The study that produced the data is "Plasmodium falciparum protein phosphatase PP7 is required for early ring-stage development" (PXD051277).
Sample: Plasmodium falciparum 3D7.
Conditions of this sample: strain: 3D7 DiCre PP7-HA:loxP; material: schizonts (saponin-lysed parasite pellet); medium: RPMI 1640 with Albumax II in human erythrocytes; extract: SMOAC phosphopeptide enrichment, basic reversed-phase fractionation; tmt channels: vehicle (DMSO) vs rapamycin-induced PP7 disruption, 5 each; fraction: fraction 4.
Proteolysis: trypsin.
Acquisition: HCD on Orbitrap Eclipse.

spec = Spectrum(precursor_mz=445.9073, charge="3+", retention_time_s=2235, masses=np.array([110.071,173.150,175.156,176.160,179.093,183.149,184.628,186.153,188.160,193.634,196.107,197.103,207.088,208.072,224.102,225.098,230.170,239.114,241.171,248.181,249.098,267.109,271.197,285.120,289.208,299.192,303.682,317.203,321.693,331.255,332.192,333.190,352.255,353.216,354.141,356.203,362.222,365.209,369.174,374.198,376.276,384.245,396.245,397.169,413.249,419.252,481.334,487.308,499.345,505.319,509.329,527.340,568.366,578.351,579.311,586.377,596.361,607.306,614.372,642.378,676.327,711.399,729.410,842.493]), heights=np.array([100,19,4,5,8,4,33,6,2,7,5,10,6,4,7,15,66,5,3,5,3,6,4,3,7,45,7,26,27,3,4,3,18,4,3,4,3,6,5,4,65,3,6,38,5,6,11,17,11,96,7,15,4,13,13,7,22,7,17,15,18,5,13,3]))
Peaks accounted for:
- y1 +K[TMT6plex], 376.276
- y2 +E, 505.319
- y3 +H, 642.378
- y3++, 321.693
- y4 +S, 729.410
- y4++, 365.209
- y5 +L, 842.493
- b1 +[TMT6plex]-S[Phospho], 397.169
- b3 +PL, 607.306
- y2-H2O, 487.308
- y4-H2O, 711.399
- y4-H2O++, 356.203
- b2-H3PO4, 396.245
- b3-H3PO4, 509.329
- b4-H3PO4, 596.361
- b4-H2O, 676.327
- a1, 369.174
- a3, 579.311
- parent-H3PO4+++, 413.249
- int SH-CO, 197.103
- int SH-H2O, 207.088
- int SH, 225.098
- int HE-CO, 239.114
- int HE-H2O, 249.098
- int HE, 267.109
- int SHE, 354.141
- Imm-H, 110.071
- whole tag, 230.170
Proposed sequence: [TMT6plex]-S[Phospho]PLSHEK[TMT6plex]
Probability: 99%
Lower-ranked matches: none
Chemical formula: C50[13C]8H97N12[15N]2O19P | Monoisotopic mass: 1334.7001 Da | Explained intensity: 64% | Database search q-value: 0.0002 | Organism: Plasmodium falciparum